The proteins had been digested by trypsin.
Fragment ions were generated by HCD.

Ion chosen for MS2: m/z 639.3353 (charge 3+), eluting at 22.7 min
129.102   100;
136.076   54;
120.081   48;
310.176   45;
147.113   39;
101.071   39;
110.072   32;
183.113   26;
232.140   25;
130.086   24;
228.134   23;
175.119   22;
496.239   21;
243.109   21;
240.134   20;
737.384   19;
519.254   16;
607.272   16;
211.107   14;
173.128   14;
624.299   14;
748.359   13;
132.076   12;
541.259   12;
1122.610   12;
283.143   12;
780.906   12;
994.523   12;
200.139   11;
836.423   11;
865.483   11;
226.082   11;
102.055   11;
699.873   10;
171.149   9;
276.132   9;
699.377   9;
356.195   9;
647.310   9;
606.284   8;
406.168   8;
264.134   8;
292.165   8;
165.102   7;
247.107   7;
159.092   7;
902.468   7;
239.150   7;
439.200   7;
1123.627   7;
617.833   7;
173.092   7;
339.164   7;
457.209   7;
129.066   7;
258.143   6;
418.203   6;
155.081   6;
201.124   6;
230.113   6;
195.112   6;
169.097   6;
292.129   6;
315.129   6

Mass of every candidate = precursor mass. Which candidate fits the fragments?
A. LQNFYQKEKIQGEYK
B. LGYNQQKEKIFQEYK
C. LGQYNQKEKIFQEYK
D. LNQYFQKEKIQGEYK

Choice D, LNQYFQKEKIQGEYK.

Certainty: 0.99
Peak assignments:
immonium Q: 101.071
immonium E: 102.055
immonium F: 120.081
y1-H2O: 129.102
y1-NH3: 130.086
immonium Y: 136.076
y1: 147.113
a2: 200.139
b2-NH3: 211.107
b2: 228.134
internal KE-H2O: 240.134
internal NQ: 243.109
internal KE: 258.143
internal QY-CO: 264.134
internal FQ: 276.132
internal QY: 292.129
y2-H2O: 292.165
y2: 310.176
internal QGE: 315.129
b3-NH3: 339.164
b3: 356.195
internal QYF: 439.200
y4: 496.239
b4: 519.254
y5-H2O: 606.284
y5-NH3: 607.272
y5: 624.299
y11 2+: 699.377
y11 2+ 13C: 699.873
y6: 737.384
y12 2+: 780.906
y13-NH3 2+: 836.423
y7: 865.483
y8: 994.523
y9: 1122.610